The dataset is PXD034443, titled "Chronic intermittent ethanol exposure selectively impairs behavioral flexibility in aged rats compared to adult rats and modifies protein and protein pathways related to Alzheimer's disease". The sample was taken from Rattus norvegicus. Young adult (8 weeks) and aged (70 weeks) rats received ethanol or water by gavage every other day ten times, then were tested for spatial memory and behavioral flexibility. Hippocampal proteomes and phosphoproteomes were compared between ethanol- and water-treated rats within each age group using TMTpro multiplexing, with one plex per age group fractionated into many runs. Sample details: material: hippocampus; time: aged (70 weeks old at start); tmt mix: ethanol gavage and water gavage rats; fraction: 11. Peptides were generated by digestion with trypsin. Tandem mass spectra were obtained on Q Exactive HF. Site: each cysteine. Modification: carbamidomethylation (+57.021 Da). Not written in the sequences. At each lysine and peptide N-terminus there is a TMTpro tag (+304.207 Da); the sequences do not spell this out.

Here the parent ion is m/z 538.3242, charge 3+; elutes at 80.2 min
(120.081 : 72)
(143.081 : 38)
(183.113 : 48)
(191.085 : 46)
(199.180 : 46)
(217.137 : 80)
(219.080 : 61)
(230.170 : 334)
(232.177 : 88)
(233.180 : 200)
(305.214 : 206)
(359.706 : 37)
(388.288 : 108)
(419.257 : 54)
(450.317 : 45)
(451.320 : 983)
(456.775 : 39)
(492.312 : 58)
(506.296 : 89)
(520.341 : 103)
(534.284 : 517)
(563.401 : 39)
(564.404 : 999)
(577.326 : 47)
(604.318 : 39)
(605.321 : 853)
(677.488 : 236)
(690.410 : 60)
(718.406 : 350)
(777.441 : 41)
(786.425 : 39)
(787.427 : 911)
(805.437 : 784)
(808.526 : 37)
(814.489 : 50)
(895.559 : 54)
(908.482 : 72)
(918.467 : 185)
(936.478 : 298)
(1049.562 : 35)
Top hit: NDALSMIIK, 0.55; alternatively NDAISMIIK, 0.45
Peak assignments, taking the likeliest candidate: internal SM-CO 191.09, internal SM 219.08, intact tag 305.21, b1 419.26, y1 451.32, b2 534.28, y2 564.40, a3 577.33, b3 605.32, y3 677.49, a4 690.41, b4 718.41, a5 777.44, b5-H2O 787.43, b5 805.44, y4 808.53, y5 895.56, a6 908.48, b6-H2O 918.47, b6 936.48, b7 1049.56